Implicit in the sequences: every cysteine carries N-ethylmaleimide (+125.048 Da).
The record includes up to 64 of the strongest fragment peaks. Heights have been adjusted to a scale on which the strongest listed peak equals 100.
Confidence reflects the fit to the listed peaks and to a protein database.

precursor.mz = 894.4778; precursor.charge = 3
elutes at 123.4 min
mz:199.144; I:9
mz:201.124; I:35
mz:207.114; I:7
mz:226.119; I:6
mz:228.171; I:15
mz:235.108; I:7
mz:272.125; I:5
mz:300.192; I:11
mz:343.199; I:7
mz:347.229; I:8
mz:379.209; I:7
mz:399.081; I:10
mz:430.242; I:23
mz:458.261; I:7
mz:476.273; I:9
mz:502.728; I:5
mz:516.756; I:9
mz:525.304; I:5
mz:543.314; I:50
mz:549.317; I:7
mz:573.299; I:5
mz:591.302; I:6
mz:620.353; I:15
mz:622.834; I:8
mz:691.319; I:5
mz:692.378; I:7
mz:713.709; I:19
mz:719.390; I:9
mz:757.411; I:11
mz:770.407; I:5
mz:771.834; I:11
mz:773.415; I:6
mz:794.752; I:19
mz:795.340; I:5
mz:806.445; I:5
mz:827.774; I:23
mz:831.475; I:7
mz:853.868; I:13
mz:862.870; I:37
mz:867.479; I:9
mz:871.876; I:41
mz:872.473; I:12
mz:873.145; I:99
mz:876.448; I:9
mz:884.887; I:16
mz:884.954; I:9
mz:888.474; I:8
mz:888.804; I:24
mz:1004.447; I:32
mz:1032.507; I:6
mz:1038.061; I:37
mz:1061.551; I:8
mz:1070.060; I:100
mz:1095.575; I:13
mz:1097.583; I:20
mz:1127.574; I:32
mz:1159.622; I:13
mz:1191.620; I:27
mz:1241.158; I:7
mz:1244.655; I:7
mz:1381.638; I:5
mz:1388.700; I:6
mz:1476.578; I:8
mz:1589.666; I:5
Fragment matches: y4 at 549.32; y5 +A at 620.35; y6 +H at 757.41; y6(2+) at 379.21; y8 +M[+15.9949]Q at 1032.51; y8(2+) at 516.76; y9(2+) +L at 573.30; y10 +V at 1244.66; y10(2+) at 622.83; y18(2+) at 1070.06; y19(2+) +D at 1127.57; y20(2+) +K at 1191.62; y20(3+) at 794.75; y21(2+) +V at 1241.16; y21(3+) at 827.77; b2 +SL at 201.12; b3 +V at 300.19; b5 +KD at 543.31; b13(2+) at 719.39; y18-CH4SO(2+) at 1038.06; y18-NH3(2+) at 1061.55; y19-CH4SO(2+) at 1095.58; y20-CH4SO(2+) at 1159.62; b5-H2O at 525.30; prec-CH4SO(3+) at 873.15; prec-H2O(3+) at 888.47; prec-NH3(3+) at 888.80; int(VKD) at 343.20
Proposed sequence: SLVKDPQVRPTTDVLM[+15.9949]QHAFINR
Confidence: 0.99
Not ruled out: none
Modified residues: oxidation on M16; From protein: Sterile20-like kinase, isoform B (Slik, Q9W179); Residues: 275-297; Species: Drosophila melanogaster; Measured neutral mass: 2680.412 Da; Order not fixed by the main ion series: S1-L2, P6-D13, M16-Q17, F20-R23

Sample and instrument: Species: Drosophila melanogaster. S2R+ cells depleted by dsRNA over 6 days, MG132 for 6 h before RIPA lysis; SILAC heavy/light lysates mixed 1:1, in-gel trypsin digestion, C18 StageTips; LC-MS/MS on Q Exactive Plus, MaxQuant quantification. Recorded for this sample: strain: S2R+; material: cells; genotype: control knockdown (lacZ dsRNA). enzyme=trypsin. Instrument: Q Exactive Plus; fragmentation: HCD.